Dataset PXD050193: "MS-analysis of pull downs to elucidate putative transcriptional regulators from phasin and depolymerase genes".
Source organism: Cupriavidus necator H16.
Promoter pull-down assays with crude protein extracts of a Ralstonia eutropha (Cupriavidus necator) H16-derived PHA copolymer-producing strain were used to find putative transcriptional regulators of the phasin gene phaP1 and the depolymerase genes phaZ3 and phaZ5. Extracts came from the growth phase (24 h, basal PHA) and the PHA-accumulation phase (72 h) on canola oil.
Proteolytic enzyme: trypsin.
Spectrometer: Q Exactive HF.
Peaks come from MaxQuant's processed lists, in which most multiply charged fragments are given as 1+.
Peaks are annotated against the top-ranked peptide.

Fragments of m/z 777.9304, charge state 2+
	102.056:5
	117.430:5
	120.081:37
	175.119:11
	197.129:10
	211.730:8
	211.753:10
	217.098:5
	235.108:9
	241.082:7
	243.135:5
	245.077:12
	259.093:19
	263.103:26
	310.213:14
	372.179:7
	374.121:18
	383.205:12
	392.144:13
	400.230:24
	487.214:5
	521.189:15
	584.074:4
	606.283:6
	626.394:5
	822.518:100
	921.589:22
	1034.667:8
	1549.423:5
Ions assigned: 102.056 Imm-E | 120.081 Imm-F | 175.119 y1 | 197.129 internal VP | 235.108 a2 | 241.082 internal EE-H2O | 243.135 internal EI | 245.077 internal DE | 259.093 internal EE | 263.103 b2 | 310.213 internal IVP | 372.179 internal EEI | 374.121 internal DEE | 383.205 y3-NH3 | 392.144 b3 | 400.230 y3 | 521.189 b4 | 626.394 y5 | 822.518 y7 | 921.589 y8 | 1034.667 y9
Peptide: FDEEIVPVLIPQR [confident, 99%]
PTMs: none
Monoisotopic mass: 1553.8453 Da
Precursor error: +0.6 ppm
Cleavages seen: 8 of 12
Protein's organism: Cupriavidus necator
Neutral mass: 1553.846 Da